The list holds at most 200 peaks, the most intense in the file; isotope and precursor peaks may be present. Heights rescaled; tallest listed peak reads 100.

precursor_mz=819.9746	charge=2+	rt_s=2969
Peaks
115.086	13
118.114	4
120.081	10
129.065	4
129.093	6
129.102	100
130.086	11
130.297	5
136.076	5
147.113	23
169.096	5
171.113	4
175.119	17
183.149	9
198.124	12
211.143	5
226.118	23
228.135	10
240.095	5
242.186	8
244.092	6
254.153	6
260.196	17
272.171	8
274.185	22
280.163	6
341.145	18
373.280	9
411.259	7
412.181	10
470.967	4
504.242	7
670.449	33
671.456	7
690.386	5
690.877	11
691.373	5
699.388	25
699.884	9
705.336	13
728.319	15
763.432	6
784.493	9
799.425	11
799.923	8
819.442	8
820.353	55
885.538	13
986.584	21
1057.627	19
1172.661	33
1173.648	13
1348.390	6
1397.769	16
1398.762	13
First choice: LKPQDATTNPSLLLK - almost certain, 99%
PTMs: none; Chemical formula: C73H127N19O23; Calculated mass: 1637.9352 Da; Mass error: -0.4 ppm; Matched intensity: 62%; Bonds covered: 11 of 14; Neutral mass: 1637.935 Da
Fragment ions:
ion	m/z
y1-H2O	129.102
y1-NH3	130.086
y1	147.113
int. PQ-CO	198.124
int. PQ	226.118
b2	242.186
int. QD	244.092
y2	260.196
int. PQD	341.145
y3	373.280
int. PSLL	411.259
int. PQDA	412.181
y6	670.449
y6+i	671.456
b13^2	690.386
y13-NH3^2	690.877
y13-NH3^2+i	691.373
y13^2	699.388
y13^2+i	699.884
y14^2	763.432
y7	784.493
y8	885.538
y9	986.584
y10	1057.627
y11	1172.661
y13	1397.769
y13+i	1398.762

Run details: Proteolysis was carried out with trypsin. MS instrument: Q Exactive | fragmentation: HCD.